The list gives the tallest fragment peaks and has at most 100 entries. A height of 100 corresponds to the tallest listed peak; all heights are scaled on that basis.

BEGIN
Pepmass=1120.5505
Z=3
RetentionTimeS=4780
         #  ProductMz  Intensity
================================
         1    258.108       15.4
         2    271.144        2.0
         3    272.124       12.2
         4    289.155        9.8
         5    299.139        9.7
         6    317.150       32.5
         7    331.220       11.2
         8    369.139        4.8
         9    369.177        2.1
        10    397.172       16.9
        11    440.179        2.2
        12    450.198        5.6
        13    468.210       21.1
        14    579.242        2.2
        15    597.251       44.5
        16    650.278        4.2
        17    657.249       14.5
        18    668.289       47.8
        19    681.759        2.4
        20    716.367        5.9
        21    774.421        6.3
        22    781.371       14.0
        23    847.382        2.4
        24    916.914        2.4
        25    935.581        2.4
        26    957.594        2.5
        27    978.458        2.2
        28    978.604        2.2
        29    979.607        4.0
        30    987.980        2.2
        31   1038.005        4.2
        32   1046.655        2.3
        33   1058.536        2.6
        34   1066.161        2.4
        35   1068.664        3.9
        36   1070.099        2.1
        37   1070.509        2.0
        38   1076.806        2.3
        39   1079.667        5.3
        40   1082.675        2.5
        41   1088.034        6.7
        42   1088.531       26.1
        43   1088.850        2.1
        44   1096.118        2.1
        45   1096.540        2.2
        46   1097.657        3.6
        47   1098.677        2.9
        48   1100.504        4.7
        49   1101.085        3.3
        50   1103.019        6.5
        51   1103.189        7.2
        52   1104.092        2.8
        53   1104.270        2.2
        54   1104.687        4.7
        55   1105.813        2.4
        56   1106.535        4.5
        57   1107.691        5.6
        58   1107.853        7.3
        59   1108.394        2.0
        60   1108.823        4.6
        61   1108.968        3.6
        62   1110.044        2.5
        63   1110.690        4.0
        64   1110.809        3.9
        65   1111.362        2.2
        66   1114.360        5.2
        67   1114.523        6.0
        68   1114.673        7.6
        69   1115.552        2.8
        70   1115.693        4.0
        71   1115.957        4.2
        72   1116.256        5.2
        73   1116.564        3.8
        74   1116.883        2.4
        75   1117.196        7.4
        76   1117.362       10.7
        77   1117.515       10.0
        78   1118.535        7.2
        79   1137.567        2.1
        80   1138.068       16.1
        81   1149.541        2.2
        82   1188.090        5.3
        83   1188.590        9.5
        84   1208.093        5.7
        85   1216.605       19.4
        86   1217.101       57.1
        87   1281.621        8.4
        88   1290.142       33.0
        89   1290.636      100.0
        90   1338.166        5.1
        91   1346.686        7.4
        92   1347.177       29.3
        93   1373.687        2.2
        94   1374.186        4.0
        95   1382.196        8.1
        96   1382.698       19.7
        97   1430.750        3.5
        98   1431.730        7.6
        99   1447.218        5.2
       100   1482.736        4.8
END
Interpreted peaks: 331.220 (y(2)); 774.421 (y(6)); 1088.034 (y(20)^2); 1137.567 (y(21)^2); 1188.090 (y(22)^2); 1216.605 (y(23)^2); 1290.142 (y(24)^2); 1346.686 (y(25)^2); 1382.196 (y(26)^2); 397.172 (b(4)); 468.210 (b(5)); 597.251 (b(6)); 668.289 (b(7)); 781.371 (b(8)); 1208.093 (y(23)-NH3^2); 1281.621 (y(24)-NH3^2); 1338.166 (y(25)-NH3^2); 1373.687 (y(26)-NH3^2); 450.198 (b(5)-H2O); 579.242 (b(6)-H2O); 650.278 (b(7)-H2O); 369.177 (a(4)); 258.108 (internal GEA); 272.124 (internal AEA); 1188.590 (y(22)^2 iso1); 1374.186 (y(26)-NH3^2 iso1); 1382.698 (y(26)^2 iso1)
Peptide: [-17.0265]-QVGEAEAIFGTVTTQEVADAVEAATNQSLDRR
Certainty: probable, 90%
Modified residues: cyclisation to pyroglutamate on the N-terminus | Precursor error: +0.6 ppm | Explained intensity: 38% | Bonds covered: 11 of 31 | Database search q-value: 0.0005 | Source protein: Large ribosomal subunit protein bL9 (rplI, P42352)

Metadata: Biological source: Synechocystis sp. PCC 6803 substr. GT-I. Sample conditions: strain: PCC 6803 substrain GT-I; material: cells; medium: BG-11; setting: turbidostat photobioreactor, artificial day-night light regime, 7% CO2. Digestion of the proteins employed trypsin. The peptide ions were fragmented by HCD; the mass spectrometer was Q Exactive HF.